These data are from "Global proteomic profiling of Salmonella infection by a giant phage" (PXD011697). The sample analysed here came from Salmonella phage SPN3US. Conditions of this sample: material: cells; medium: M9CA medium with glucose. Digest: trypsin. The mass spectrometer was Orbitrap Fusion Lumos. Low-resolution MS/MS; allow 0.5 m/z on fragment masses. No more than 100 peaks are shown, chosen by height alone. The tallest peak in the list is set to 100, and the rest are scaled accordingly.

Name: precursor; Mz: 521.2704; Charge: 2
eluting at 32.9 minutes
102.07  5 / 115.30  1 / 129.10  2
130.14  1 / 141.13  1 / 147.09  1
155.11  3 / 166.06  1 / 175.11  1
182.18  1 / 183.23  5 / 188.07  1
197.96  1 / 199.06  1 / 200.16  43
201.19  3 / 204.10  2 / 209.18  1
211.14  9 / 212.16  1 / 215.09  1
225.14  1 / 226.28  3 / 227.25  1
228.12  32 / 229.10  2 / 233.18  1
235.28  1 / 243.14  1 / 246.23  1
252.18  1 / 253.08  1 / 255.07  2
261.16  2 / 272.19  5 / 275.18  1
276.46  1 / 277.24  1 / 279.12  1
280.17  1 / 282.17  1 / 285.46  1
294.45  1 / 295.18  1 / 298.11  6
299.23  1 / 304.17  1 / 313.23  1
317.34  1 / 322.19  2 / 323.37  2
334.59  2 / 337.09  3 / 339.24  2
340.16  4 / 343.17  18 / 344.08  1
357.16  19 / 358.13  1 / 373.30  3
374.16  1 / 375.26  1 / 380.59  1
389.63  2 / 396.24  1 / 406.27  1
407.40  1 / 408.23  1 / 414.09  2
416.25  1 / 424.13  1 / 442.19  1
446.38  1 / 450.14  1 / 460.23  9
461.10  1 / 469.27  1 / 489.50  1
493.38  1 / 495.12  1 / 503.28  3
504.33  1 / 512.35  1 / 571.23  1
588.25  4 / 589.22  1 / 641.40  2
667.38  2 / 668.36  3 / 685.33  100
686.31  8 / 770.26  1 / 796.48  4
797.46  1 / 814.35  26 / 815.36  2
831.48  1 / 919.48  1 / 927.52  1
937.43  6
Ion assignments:
mz,ion
272.19,y2
373.30,y3
460.23,y4
588.25,y5
685.33,y6
343.17,y6(2+)
814.35,y7
228.12,b2
357.16,b3
668.36,y6-NH3
796.48,y7-H2O
211.14,b2-NH3
340.16,b3-NH3
200.16,a2
641.40,a6
358.13,b3+i
374.16,y3+i
461.10,y4+i
589.22,y5+i
686.31,y6+i
797.46,y7-H2O+i
815.36,y7+i
Suggested sequence: NLEPQSTPR 99%
Molecular formula: C43H72N14O16
Theoretical neutral mass: 1040.5251 Da
Error: +1.1 ppm
Explained intensity: 74%
Bonds covered: 6 of 8
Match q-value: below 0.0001
Source protein: Uncharacterized protein (SPN3US_0030, G5DEC3)
Organism: Salmonella phage
Measured neutral mass: 1040.526 Da
Order not shown by the fragments: N1-L2, P8-R9